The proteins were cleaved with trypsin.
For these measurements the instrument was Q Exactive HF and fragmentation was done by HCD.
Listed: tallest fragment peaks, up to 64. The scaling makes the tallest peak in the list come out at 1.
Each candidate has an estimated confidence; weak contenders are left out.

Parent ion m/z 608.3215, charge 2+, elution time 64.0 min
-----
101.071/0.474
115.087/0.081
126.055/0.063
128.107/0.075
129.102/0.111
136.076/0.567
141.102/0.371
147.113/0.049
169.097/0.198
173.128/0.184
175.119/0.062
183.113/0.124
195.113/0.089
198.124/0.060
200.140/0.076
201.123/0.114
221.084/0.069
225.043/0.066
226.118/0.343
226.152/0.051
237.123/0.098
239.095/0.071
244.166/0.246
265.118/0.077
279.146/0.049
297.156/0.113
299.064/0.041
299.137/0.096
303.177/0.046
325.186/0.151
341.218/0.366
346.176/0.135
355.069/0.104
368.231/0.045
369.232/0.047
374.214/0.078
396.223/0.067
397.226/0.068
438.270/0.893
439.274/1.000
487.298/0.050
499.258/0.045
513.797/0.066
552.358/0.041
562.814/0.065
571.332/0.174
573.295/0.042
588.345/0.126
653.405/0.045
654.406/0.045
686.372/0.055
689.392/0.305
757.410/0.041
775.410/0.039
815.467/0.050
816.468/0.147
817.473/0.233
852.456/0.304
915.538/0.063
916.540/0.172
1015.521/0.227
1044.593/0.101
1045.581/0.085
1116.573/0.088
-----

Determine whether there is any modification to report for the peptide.
No modifications to list.

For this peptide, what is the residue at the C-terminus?
R, that is, arginine.

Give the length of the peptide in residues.
11 residues.

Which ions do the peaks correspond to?
175.119 y1 +R
303.177 y3 +GA
374.214 y4 +A
487.298 y5 +I
588.345 y6 +T
689.392 y7 +T
852.456 y8 +Y
1015.521 y9 +Y
1116.573 y10 +T
201.123 b2 +VT
499.258 y9-H2O++
183.113 b2-H2O
346.176 b3-H2O
173.128 a2
136.076 Imm-Y

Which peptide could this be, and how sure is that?
VTYYTTIAGAR - 99%

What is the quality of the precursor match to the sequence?
Error -0.9 ppm vs. calculated m/z 608.3220.

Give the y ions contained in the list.
y1, y3, y4, y5, y6, y7, y8, y9 and y10.

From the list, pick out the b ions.
b2.

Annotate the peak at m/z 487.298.
The peak at m/z 487.298 comes from y5, that is, the last 5 residues (IAGAR), charge 1+.